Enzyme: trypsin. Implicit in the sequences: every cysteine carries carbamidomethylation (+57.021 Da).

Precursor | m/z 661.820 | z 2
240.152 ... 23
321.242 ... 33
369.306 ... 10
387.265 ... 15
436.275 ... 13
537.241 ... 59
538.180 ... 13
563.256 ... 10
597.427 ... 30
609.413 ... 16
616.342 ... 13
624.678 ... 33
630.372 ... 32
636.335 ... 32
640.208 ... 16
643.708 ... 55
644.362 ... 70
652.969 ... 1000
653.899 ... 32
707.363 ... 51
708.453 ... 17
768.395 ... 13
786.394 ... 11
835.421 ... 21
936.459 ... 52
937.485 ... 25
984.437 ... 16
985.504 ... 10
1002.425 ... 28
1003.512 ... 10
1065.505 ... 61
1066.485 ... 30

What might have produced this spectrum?
EKETQAVTDSSK, 0.90

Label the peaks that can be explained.
537.241 is y5, 636.335 is y6, 707.363 is y7, 768.395 is b7-H2O, 786.394 is b7, 835.421 is y8, 936.459 is y9, 984.437 is b9-H2O, 1065.505 is y10

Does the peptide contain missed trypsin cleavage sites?
1, after K2.

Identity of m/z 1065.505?
You are looking at y10 at m/z 1065.505, which corresponds to the last 10 residues (ETQAVTDSSK), charge 1+.

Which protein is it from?
Phosphoglycolate phosphatase (CGI_10000993, K1PLM9), residues 43 to 54.

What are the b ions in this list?
b7.